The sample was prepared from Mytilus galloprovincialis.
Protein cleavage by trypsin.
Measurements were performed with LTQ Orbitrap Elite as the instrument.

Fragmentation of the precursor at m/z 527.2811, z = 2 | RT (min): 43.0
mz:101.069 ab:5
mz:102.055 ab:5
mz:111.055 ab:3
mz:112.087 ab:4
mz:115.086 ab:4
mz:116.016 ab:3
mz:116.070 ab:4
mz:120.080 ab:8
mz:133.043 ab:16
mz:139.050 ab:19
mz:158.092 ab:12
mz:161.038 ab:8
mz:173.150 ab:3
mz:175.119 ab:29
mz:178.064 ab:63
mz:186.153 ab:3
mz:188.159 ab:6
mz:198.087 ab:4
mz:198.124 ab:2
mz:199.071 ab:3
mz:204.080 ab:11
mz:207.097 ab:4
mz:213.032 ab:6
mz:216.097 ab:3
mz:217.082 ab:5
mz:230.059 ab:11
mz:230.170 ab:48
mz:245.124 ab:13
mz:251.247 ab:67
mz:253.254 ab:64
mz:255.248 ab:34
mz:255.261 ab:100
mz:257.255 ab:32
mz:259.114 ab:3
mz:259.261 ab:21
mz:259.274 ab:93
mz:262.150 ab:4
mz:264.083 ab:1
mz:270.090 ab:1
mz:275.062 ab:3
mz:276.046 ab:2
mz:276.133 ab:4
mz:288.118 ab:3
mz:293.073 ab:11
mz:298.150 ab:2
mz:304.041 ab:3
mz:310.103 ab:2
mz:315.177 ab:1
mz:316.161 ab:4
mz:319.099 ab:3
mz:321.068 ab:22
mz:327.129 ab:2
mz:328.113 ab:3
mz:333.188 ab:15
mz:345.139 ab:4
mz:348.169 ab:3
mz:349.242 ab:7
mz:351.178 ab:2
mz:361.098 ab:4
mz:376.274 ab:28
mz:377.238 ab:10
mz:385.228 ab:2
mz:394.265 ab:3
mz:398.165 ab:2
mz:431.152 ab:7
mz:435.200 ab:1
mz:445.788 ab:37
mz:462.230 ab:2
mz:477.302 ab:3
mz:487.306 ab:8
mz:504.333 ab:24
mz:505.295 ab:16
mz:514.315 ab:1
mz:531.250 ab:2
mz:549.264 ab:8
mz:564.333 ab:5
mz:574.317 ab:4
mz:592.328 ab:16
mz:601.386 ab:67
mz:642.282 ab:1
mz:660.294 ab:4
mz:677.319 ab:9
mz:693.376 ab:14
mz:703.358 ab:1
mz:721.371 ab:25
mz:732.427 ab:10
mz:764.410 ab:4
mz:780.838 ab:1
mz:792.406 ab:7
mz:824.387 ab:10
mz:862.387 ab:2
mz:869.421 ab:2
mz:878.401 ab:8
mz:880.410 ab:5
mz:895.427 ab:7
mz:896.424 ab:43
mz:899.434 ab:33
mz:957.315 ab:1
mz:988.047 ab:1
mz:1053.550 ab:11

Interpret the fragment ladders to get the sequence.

Neutral precursor mass: 1052.548 Da, from m/z 527.2811 at charge 2+.

The y series goes from the C-terminus, and its starting value is water plus a proton (19.018):
y1 175.119: +156.101 = R
y2 262.150: +87.031 = S
y3 333.188: +71.038 = A
y4 462.230: +129.042 = E
y5 549.264: +87.034 = S
y6 677.319: +128.055 = Q
From the last y ion up to MH+: 376.24 = F with the terminal +229.16

b series (read from the N-terminus; start 1.007, a proton):
b1 377.238: +376.231 = F with the terminal +229.16
b2 505.295: +128.057 = Q
b3 592.328: +87.033 = S
b4 721.371: +129.043 = E
b5 792.406: +71.035 = A
From the last b ion to the whole peptide (MH+ - H2O): 243.14 = possibly R + S (order not shown)

The peptide (tmt)-FQSEASR is the match, with a theoretical mass of 1052.545 Da.

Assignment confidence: 0.99
Fragment ions:
175.119 → y1
262.150 → y2
333.188 → y3
462.230 → y4
549.264 → y5
677.319 → y6
377.238 → b1
505.295 → b2
592.328 → b3
721.371 → b4
792.406 → b5
158.092 → y1-17
245.124 → y2-17
315.177 → y3-18
316.161 → y3-17
531.250 → y5-18
660.294 → y6-17
574.317 → b3-18
703.358 → b4-18
349.242 → a1
477.302 → a2
564.333 → a3
693.376 → a4
764.410 → a5
1053.550 → prec
101.069 → Q immonium
102.055 → E immonium
112.087 → R-17 immonium
120.080 → F immonium
230.170 → cleaved tag